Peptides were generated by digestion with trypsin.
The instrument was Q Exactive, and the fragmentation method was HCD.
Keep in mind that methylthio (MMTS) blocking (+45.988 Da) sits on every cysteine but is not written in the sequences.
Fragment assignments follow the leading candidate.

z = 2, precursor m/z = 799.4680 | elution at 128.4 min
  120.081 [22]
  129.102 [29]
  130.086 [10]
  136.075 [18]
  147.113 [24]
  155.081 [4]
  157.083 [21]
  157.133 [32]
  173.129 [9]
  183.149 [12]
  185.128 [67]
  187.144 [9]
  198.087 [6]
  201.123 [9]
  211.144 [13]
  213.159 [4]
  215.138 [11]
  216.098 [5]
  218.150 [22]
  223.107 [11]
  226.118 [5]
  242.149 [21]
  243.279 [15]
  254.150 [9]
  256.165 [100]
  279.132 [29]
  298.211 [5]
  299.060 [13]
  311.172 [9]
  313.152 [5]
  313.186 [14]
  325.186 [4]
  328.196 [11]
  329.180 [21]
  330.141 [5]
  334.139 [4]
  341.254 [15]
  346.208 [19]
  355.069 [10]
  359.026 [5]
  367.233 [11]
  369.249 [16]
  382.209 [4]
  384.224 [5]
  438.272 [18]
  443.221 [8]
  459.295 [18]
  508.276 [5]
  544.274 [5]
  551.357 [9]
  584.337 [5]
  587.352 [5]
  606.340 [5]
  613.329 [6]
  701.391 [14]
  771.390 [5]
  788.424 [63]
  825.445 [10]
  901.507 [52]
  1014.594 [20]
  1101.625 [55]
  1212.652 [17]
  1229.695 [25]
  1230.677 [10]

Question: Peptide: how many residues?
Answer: 15 amino acid residues.

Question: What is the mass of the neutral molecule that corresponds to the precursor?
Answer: The calculation (m/z − 1.00728) × 2 returns 1596.921 Da.

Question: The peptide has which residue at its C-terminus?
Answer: It is lysine (K).

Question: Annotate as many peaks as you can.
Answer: y1 at 147.113; y2 at 218.150; y3 at 346.208; y4 at 459.295; y5 at 587.352; y6 at 701.391; y7 at 788.424; y8 at 901.507; y9 at 1014.594; y10 at 1101.625; b2 at 185.128; b3 at 256.165; b4 at 369.249; b6 at 584.337; y1-H2O at 129.102; y1-NH3 at 130.086; y2-NH3 at 201.123; y3-H2O at 328.196; y3-NH3 at 329.180; y11-NH3 at 1212.652; y11-H2O²⁺ at 606.340; a2 at 157.133; a4 at 341.254; QS-H2O internal at 198.087; QS internal at 216.098; LQ internal at 242.149; LAL internal at 298.211; ALQ internal at 313.186; SNQ internal at 330.141; ISNQ internal at 443.221

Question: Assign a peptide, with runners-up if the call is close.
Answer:
1. ALALQSLISNQIQAK | 99%